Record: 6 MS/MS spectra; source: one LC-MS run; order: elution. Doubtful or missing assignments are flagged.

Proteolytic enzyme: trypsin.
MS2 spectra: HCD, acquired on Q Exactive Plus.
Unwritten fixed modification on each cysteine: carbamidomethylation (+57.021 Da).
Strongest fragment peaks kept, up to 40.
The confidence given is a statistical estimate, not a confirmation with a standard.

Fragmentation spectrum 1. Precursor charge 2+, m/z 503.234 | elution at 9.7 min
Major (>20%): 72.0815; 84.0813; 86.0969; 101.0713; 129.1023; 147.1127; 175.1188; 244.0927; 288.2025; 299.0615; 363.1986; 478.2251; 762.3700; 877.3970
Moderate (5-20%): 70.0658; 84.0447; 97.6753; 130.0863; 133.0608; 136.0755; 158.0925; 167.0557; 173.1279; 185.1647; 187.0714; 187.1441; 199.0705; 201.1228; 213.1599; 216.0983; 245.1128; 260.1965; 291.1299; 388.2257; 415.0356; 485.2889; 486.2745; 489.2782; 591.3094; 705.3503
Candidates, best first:
1. EEADATAAAR via the M+1 peak: 45%
Matched peaks: 84.0447 [E-H2O immonium], 158.0925 [y1-NH3], 175.1188 [y1], 388.2257 [y4], 489.2782 [y5]

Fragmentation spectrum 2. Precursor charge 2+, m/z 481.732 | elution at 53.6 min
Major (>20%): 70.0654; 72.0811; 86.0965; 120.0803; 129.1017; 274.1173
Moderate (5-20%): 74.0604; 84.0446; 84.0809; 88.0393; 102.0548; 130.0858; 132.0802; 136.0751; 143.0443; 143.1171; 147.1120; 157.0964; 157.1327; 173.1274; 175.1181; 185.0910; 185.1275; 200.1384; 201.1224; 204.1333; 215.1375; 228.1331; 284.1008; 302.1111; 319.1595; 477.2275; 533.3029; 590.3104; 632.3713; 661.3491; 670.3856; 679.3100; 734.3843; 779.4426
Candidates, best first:
1. DWALGTN[+0.9840]GK: 99%
Calculated mass: 961.4505 Da
Bonds covered: 6 of 8
Matched peaks: 74.0604 [T immonium], 84.0809 [K-NH3 immonium], 86.0965 [L/I immonium], 88.0393 [a1], 129.1017 [y1-H2O], 130.0858 [y1-NH3], 147.1120 [y1], 204.1333 [y2], 274.1173 [a2], 284.1008 [b2-H2O], 302.1111 [b2], 319.1595 [y3], 477.2275 [y5], 590.3104 [y6], 661.3491 [y7]

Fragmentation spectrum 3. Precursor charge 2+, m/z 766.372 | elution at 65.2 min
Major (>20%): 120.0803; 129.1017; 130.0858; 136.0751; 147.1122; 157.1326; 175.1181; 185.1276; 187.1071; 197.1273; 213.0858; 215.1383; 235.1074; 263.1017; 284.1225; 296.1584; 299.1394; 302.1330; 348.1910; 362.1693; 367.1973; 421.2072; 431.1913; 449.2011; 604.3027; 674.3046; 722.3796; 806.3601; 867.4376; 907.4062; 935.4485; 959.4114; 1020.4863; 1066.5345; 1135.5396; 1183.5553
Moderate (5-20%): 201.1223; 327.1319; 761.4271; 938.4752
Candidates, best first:
1. AIYYITSDTEAGAR via the M+1 peak: 90%
Calculated mass: 1529.7362 Da
Bonds covered: 7 of 13
Matched peaks: 136.0751 [Y immonium], 157.1326 [a2], 175.1181 [y1], 185.1276 [b2], 284.1225 [internal-TEA-H2O], 302.1330 [internal-TEA], 348.1910 [b3], 604.3027 [y6], 806.3601 [y8], 907.4062 [y9], 1020.4863 [y10], 1183.5553 [y11]

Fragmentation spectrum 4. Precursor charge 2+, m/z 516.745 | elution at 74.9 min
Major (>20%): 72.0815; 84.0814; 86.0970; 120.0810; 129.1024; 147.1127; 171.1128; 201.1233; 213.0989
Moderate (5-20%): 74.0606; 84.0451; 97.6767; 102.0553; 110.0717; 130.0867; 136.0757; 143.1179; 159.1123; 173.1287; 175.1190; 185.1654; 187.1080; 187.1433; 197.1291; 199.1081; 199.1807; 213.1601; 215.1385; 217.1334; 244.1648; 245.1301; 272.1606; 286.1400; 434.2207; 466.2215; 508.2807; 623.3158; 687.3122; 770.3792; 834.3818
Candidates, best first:
1. TPFDLVM[+15.9949]HG: 65%
Matched peaks: 72.0815 [V immonium], 74.0606 [a1], 86.0970 [L/I immonium], 110.0717 [H immonium], 120.0810 [F immonium], 171.1128 [a2], 185.1654 [internal-LV-CO], 199.1081 [b2], 213.0989 [y2], 213.1601 [internal-LV], 217.1334 [internal-PF-CO], 245.1301 [internal-PF], 434.2207 [y8-CH4SO^2], 466.2215 [y8^2], 623.3158 [y6-CH4SO], 687.3122 [y6], 770.3792 [y7-CH4SO], 834.3818 [y7]

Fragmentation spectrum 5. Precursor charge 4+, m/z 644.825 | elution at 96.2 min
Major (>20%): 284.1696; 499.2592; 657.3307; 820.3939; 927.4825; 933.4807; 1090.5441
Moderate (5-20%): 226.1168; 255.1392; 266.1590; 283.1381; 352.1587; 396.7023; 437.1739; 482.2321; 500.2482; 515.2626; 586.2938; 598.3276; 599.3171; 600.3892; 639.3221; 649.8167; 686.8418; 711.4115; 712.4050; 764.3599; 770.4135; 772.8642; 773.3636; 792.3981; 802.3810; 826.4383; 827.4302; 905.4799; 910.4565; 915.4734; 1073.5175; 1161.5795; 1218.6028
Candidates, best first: no reliable match

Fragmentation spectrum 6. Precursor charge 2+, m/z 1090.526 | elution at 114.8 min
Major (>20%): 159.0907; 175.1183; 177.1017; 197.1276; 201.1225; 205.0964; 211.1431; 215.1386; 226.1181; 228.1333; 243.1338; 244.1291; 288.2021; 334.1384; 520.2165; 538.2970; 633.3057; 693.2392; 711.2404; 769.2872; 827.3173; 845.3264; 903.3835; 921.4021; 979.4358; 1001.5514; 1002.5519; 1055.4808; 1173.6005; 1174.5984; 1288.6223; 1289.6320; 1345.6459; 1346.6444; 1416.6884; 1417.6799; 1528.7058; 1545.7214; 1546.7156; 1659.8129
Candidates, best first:
1. GFEWIEAGDGDHNVLSYLR via the M+2 peak: 90%
Calculated mass: 2177.0178 Da
Bonds covered: 12 of 18
Matched peaks: 159.0907 [W immonium], 175.1183 [y1], 177.1017 [a2], 205.0964 [b2], 288.2021 [y2], 334.1384 [b3], 520.2165 [b4], 538.2970 [y4], 633.3057 [b5], 1001.5514 [y8], 1002.5519 [y8+i], 1173.6005 [y10], 1174.5984 [y10+i], 1288.6223 [y11], 1289.6320 [y11+i], 1345.6459 [y12], 1346.6444 [y12+i], 1416.6884 [y13], 1417.6799 [y13+i], 1528.7058 [y14-NH3], 1545.7214 [y14], 1546.7156 [y14+i]